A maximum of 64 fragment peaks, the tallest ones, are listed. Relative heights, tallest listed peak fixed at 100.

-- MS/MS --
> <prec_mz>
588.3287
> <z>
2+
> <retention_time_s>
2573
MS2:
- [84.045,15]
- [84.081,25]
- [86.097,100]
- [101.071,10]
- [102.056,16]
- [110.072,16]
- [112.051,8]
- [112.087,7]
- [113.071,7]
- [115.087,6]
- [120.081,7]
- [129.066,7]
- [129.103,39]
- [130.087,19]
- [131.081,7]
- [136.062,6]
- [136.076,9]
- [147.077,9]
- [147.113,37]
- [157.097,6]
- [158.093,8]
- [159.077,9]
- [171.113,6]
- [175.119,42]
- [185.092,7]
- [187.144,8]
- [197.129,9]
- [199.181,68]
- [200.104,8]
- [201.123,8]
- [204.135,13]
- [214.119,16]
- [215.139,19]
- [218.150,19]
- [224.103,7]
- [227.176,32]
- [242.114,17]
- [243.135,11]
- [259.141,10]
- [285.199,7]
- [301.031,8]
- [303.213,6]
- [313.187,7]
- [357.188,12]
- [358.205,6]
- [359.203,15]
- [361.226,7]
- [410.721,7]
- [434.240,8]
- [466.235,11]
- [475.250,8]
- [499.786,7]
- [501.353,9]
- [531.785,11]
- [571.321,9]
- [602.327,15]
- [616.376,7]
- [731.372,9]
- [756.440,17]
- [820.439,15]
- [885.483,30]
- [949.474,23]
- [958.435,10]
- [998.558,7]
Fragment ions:
84.045,imm(E-18)
84.081,imm(K-17)
86.097,imm(L/I)
102.056,imm(E)
112.087,imm(R-17)
129.103,y1-18
130.087,y1-17
147.113,y1
199.181,a2
227.176,b2
303.213,y2
410.721,y7(2+)
466.235,y8-18(2+)
475.250,y8(2+)
499.786,y9-64(2+)
501.353,y4
531.785,y9(2+)
616.376,y5
756.440,y7-64
820.439,y7
885.483,y8-64
949.474,y8
998.558,y9-64
What it could be:
1. ILEGM(ox)DVVRK	0.99
Mods: oxidation on M5 | Precursor error: +4.1 ppm | Explained intensity: 55% | Bond coverage: 7 of 9 | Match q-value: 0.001 | Order not shown by the fragments: G4-M5

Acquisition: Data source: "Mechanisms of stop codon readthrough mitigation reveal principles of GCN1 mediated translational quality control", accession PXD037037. Species listed for the study: Caenorhabditis elegans and Homo sapiens. Proteins were proteolysed with trypsin. Mass spectrometer Q Exactive HF, fragmentation HCD.